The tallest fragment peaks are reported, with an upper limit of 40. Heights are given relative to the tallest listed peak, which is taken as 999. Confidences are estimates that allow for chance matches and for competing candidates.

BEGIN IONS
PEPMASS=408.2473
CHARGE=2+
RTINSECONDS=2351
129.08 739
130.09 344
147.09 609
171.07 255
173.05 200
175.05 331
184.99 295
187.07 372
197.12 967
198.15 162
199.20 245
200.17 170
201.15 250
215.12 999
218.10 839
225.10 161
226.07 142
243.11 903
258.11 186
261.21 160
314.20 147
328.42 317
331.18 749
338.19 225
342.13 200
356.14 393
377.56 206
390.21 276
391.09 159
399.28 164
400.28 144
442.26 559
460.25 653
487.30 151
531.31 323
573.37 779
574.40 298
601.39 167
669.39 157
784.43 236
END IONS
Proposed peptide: EILELAK
Posterior probability: 0.50
Other possibilities: ELLELAK, probability 0.50
The I/L forms fit the peaks equally well.
Precursor neutral mass: 814.480 Da
Marked peaks, assuming the first: 129.08: y1-H2O, 147.09: y1, 201.15: y2-NH3, 215.12: a2, 218.10: y2, 225.10: b2-H2O, 243.11: b2, 314.20: y3-NH3, 331.18: y3, 338.19: b3-H2O, 356.14: b3, 399.28: prec-H2O²⁺, 460.25: y4, 573.37: y5, 574.40: y5+i, 669.39: b6

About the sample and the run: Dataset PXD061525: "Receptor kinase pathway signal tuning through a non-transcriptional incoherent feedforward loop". Sample species: Arabidopsis thaliana. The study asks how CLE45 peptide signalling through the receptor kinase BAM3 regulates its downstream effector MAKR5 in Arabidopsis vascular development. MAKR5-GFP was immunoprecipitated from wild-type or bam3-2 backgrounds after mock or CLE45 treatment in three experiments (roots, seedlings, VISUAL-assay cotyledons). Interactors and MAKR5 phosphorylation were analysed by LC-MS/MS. Experimental condition: treatment: CLE45 peptide; material: roots; dose: 20 nM; time: 3 h treatment; extract: anti-GFP immunoprecipitate, gel lane 15-250 kDa. Enzyme: trypsin. Instrument of acquisition: Orbitrap Fusion. Fragment m/z values are accurate only to about 0.5.